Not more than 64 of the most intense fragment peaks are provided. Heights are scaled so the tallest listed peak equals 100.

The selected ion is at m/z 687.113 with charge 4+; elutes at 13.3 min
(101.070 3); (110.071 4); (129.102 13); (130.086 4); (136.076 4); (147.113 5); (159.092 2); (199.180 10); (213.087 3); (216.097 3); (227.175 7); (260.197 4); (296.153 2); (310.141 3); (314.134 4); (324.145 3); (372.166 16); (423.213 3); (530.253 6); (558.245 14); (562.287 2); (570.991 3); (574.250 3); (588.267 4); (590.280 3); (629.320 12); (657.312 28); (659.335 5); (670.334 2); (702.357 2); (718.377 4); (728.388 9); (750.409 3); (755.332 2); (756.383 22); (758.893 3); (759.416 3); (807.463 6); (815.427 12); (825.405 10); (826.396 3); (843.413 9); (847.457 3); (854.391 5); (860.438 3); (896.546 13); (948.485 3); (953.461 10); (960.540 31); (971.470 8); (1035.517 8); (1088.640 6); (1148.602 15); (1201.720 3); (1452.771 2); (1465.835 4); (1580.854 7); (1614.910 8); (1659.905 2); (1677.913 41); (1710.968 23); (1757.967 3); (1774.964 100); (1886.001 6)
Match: YAHWVVSQPPDTYLKPLM(ox)TELLK (confident)
Modified residues: oxidation on M18; Formula: C129H197N29O35S; Theoretical neutral mass: 2744.4248 Da; Intensity explained: 84%; Cleavages seen: 15 of 22; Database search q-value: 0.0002; Neutral mass: 2744.423 Da; Order taken from the database: Y1-H3, T12-Y13, P16-L17, M18-L21
Annotated peaks: 101.070: imm(Q) | 110.071: imm(H) | 129.102: y1-18 | 130.086: y1-17 | 136.076: imm(Y) | 147.113: y1 | 159.092: imm(W) | 199.180: int LL-28 | 213.087: int PD | 216.097: int SQ | 227.175: int LL | 260.197: y2 | 296.153: int HW-28 | 310.141: int PPD | 314.134: int PDT | 324.145: int HW | 372.166: b3 | 423.213: int HWV | 530.253: a4 | 558.245: b4 | 574.250: int PPDTY | 588.267: int PLM(ox)TE | 590.280: int PDTYL | 629.320: a5 | 657.312: b5 | 718.377: int PDTYLK | 728.388: a6 | 750.409: y6 | 756.383: b6 | 825.405: b7-18 | 843.413: b7 | 896.546: y8-64 | 953.461: b8-18 | 960.540: y8 | 971.470: b8 | 1088.640: y9 | 1201.720: y10 | 1465.835: y12 | 1580.854: y13 | 1659.905: y14-18 | 1677.913: y14 | 1710.968: y15-64 | 1774.964: y15 | 1886.001: y16-17

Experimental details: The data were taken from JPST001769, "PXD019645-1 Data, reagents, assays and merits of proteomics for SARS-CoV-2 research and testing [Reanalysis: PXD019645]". Digestion was done with trypsin. Spectra from Orbitrap Fusion Lumos.